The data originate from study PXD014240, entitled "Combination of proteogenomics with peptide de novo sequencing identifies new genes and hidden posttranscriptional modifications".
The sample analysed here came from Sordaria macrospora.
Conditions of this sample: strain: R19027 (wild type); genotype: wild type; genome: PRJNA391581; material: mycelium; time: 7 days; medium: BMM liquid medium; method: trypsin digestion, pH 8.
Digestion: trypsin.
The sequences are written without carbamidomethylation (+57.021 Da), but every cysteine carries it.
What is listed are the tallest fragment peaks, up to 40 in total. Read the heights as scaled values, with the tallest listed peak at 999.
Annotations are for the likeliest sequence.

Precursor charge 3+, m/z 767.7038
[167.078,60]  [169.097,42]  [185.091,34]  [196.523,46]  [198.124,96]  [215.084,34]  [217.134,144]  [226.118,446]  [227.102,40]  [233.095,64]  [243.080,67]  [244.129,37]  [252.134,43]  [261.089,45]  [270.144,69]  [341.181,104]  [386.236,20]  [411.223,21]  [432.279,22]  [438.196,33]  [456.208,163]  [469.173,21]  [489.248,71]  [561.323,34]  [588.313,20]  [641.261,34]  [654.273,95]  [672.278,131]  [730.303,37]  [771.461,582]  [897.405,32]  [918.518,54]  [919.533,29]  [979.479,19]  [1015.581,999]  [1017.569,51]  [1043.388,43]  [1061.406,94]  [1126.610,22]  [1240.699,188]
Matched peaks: 432.279 is y4, 561.323 is y5, 771.461 is y7, 386.236 is y7^2+, 918.518 is y8, 1015.581 is y9, 1240.699 is y11, 261.089 is b2, 730.303 is b7, 1061.406 is b10, 1126.610 is y10-NH3, 243.080 is b2-H2O, 469.173 is b4-H2O, 641.261 is b6-H2O, 1043.388 is b10-H2O, 233.095 is a2, 169.097 is int(PA), 198.124 is int(PQ-CO), 226.118 is int(PQ), 227.102 is int(EP), 244.129 is int(ATA), 252.134 is int(PAT-H2O), 270.144 is int(PAT), 341.181 is int(PATA), 411.223 is int(PLEA), 456.208 is int(PATAD)
Best hit: EMEPATADSEPQPFPLEATLK
How sure: highly likely, 90%
Molecular formula: C101H157N23O36S; Explained intensity: 81%; Backbone bonds with an ion: 8 of 20; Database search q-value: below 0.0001; Protein match: Target of rapamycin complex subunit LST8 (SMACR_05602, A0A8S8ZIG7); Protein positions: 238-258; Stretches of unproven order: E1-M2, E3-A7, D8-E10, P11-Q12, P15-L16, A18-K21